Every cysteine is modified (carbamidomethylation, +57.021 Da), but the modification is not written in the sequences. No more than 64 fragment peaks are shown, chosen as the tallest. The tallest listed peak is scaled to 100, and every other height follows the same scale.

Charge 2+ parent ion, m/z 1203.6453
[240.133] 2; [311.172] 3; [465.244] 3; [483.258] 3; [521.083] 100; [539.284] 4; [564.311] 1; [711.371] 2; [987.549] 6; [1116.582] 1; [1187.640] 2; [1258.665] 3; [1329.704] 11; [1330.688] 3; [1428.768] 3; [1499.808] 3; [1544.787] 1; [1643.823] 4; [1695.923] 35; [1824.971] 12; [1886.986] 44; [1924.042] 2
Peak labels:
- 987.549: y9
- 1116.582: y10
- 1187.640: y11
- 1258.665: y12
- 1329.704: y13
- 1428.768: y14
- 1499.808: y15
- 1695.923: y17
- 1824.971: y18
- 1924.042: y19
- 483.258: b6
- 711.371: b8
- 465.244: b6-H2O
- 564.311: b7-H2O
- 240.133: internal-APA
- 311.172: internal-APAA
- 539.284: internal-PAAAVE
Proposed peptide: TAPAAAVEPVAVAAAEPVLVETSSR - 90%
Mods: none | Monoisotopic mass: 2405.2802 Da | Error: -1.7 ppm | Explained intensity: 39% | Measured neutral mass: 2405.276 Da | Order not shown by the fragments: T1-A6, P9-V10, P17-R25

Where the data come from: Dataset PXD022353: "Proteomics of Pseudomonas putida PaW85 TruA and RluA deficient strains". Sampled organism(s): Pseudomonas putida KT2440. Experimental condition: strain: PaW85 (KT2440 isogenic); material: whole cells; genotype: wild type; medium: M9 glucose + casamino acids; time: mid-log phase. Enzymatic digestion was performed using trypsin. MS used: LTQ Orbitrap XL.